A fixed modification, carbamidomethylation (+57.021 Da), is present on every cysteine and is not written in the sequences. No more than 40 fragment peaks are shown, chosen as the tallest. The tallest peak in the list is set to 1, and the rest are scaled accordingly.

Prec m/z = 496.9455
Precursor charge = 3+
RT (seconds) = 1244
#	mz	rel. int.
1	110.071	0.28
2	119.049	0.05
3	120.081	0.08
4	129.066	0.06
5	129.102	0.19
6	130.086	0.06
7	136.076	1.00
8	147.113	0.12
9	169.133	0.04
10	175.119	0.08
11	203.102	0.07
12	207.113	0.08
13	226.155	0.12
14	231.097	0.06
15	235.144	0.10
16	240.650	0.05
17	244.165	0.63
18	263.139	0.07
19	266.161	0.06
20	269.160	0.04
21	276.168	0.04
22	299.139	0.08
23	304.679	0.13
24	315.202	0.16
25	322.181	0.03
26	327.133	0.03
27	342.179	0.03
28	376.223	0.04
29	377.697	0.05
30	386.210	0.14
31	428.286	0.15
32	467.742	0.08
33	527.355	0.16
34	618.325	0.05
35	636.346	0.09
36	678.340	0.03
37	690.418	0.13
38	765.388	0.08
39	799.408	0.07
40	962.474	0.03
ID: HKEIGAYYVLAPK
Match confidence: very strong
Modified residues: none; Theoretical neutral mass: 1487.8136 Da; Error: +0.7 ppm; Bonds covered: 8 of 12; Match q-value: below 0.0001; From protein: Phosphotransferase enzyme II, A component (VSAL_II0825, B6ES93); Position in protein: 51-63; Stretches of unproven order: H1-K2, E3-A6
Fragment matches:
110.07 → Imm-H
129.07 → int. GA
129.10 → y(1)-H2O+
130.09 → y(1)-NH3+
136.08 → Imm-Y
147.11 → y(1)+
226.16 → y(2)-H2O+
235.14 → int. YV-CO
244.17 → y(2)+
263.14 → int. YV
266.16 → b(2)+
299.14 → int. YY-CO
315.20 → y(3)+
327.13 → int. YY
376.22 → int. YVL
428.29 → y(4)+
527.36 → y(5)+
636.35 → b(6)+
690.42 → y(6)+
799.41 → b(7)+
962.47 → b(8)+

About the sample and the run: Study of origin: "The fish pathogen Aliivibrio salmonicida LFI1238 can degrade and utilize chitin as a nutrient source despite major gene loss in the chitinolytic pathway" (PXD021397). In terms of species, the sample is from Aliivibrio salmonicida LFI1238. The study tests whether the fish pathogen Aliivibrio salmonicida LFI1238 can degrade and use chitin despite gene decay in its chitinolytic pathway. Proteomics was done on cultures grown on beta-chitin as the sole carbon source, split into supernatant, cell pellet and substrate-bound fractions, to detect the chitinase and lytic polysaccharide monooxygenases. Sample details: strain: LFI1238; medium: minimal medium with 1% beta-chitin as sole carbon source; time: mid-exponential phase. Proteins were subjected to digestion with trypsin. The peptide ions were fragmented by HCD; the mass spectrometer was Q Exactive.